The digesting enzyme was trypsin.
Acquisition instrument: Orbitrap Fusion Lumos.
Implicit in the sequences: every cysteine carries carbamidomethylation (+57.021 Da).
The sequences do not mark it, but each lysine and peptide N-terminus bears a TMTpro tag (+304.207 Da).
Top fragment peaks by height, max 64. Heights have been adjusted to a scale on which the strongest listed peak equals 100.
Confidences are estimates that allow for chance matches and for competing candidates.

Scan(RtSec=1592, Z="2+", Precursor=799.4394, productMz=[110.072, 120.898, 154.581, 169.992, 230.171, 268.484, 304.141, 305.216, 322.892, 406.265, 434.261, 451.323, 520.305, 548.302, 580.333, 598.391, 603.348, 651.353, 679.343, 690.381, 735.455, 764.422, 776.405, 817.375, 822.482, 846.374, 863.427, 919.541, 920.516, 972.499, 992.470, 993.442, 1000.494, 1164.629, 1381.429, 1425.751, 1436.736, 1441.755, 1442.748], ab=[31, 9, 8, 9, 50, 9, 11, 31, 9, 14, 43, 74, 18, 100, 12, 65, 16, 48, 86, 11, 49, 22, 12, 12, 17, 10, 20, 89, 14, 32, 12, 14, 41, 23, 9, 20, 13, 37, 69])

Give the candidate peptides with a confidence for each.
ENMPSHFK (0.99)

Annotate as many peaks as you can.
- 451.323: y1 +K
- 598.391: y2 +F
- 735.455: y3 +H
- 822.482: y4 +S
- 919.541: y5 +P
- 1164.629: y7 +NM
- 434.261: b1 +E
- 548.302: b2 +N
- 679.343: b3 +M
- 776.405: b4 +P
- 863.427: b5 +S
- 1000.494: b6 +H
- 406.265: a1
- 520.305: a2
- 651.353: a3
- 972.499: a6
- 110.072: H immonium
- 305.216: intact tag